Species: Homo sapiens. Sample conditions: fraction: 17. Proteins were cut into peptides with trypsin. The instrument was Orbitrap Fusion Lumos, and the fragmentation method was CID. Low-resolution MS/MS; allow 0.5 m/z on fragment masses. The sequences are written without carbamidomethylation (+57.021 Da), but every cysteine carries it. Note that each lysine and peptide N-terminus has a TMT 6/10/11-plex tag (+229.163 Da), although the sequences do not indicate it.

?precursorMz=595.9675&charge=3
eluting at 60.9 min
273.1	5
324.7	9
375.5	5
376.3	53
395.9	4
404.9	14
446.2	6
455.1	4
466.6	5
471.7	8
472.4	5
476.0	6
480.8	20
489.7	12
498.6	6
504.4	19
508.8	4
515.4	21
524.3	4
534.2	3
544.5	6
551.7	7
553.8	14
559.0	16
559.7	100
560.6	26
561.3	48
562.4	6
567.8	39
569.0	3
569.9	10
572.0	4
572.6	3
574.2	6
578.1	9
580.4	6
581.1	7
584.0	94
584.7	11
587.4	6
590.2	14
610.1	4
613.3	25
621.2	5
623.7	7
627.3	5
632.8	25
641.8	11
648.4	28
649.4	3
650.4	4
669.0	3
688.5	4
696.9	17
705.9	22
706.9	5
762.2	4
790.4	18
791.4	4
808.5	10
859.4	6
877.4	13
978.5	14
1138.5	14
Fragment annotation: y(1) (376.3), y(3) (561.3), y(4) (648.4), b(8)^2 (613.3), b(9)-H2O^2 (632.8), b(10)^2 (705.9), b(6)-H2O^2 (480.8), y(2) (504.4), b(4) (790.4), b(10)-H2O^2 (696.9), b(7) (1138.5), prec-H2O^3 (590.2), b(6) (978.5), y(5)^2 (404.9), b(5) (877.4), b(6)^2 or y(7)-H2O^2 (489.7), b(9)^2 (641.8), b(7)^2 (569.9), y(5) (808.5), y(4)^2 (324.7), y(3) iso1 (562.4), y(8)^2 (580.4), y(6)-H2O^2 (446.2), b(5)-H2O (859.4), b(3) (627.3), y(4) iso1 (649.4)
Possible identities:
#1 YSFYSTCSGQK: 99%
PTMs: only the fixed ones
Calculated mass: 1784.8809 Da
Mass error: -0.1 ppm
From protein: Plakophilin-1 (PKP1, Q13835)
Protein positions: 184-194
Organism: Homo sapiens
Observed mass: 1784.881 Da